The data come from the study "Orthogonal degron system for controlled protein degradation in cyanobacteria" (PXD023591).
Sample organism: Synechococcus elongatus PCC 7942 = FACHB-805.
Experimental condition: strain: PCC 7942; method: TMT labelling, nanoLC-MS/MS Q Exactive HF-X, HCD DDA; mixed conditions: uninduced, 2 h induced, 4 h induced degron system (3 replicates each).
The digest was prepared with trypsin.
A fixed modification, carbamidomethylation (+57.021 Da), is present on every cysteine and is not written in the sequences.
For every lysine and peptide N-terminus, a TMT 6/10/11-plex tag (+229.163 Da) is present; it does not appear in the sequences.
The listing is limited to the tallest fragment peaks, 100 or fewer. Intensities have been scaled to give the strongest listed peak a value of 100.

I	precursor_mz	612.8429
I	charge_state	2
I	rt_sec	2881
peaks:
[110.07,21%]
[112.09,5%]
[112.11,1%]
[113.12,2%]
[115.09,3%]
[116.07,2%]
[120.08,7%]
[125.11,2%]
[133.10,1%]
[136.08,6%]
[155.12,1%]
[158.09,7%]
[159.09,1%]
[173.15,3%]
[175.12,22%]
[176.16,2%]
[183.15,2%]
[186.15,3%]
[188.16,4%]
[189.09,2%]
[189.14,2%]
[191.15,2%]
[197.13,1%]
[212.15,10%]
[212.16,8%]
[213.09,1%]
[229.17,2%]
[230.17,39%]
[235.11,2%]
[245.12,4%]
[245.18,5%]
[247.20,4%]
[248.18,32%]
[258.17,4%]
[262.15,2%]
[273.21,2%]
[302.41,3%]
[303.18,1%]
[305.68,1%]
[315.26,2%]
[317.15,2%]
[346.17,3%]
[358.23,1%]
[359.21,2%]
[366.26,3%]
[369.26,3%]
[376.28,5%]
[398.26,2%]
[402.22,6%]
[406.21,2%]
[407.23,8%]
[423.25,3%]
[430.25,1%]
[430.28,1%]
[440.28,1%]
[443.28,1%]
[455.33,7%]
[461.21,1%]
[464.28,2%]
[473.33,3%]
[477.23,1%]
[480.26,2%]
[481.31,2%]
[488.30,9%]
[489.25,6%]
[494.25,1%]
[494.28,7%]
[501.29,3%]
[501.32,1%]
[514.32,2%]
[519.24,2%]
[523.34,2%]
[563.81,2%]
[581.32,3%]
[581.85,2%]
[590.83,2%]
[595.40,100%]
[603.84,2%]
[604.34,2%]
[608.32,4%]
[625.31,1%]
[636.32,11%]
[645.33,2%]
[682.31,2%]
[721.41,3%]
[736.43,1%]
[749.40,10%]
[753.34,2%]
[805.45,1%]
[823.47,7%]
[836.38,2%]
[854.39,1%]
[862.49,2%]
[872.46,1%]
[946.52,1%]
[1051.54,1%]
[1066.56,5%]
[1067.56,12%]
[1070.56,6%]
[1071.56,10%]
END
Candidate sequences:
* GDSFILTSR 0.99
Formula: C51[13C]4H90N13[15N]O17 | Bonds covered: 7 of 8 | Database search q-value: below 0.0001 | Protein match: Pyruvate kinase (Synpcc7942_0098, Q31S39) | Residues: 93-101 | Stretches of unproven order: G1-D2
Peak assignments: {"112.09": "immonium R-NH3", "120.08": "immonium F", "158.09": "y1-NH3", "175.12": "y1", "230.17": "intact tag", "245.12": "y2-NH3", "262.15": "y2", "346.17": "y3-NH3", "402.22": "b2", "489.25": "b3", "603.84": "prec-H2O^2", "604.34": "prec-H2O^2 M+1", "608.32": "a4", "636.32": "b4", "721.41": "a5", "736.43": "y6", "749.40": "b5", "805.45": "y7-H2O", "823.47": "y7", "862.49": "b6"}